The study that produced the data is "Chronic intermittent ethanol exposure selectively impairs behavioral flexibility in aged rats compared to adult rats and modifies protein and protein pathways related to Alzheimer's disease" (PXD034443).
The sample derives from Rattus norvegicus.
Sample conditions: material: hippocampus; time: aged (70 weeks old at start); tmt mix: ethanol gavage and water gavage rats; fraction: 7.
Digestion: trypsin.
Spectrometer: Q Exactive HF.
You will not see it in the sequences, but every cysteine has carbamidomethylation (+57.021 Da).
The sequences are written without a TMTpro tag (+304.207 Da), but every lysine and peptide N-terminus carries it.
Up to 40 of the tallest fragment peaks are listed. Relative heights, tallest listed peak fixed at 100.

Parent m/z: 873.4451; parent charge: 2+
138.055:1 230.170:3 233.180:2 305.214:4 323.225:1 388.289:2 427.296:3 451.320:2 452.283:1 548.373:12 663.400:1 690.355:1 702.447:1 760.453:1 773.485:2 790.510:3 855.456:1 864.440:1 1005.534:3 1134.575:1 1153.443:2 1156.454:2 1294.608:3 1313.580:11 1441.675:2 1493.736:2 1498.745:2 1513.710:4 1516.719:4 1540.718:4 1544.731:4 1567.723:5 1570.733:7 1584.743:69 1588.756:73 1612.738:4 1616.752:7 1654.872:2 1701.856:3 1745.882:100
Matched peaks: -
Proposed peptide: no confident match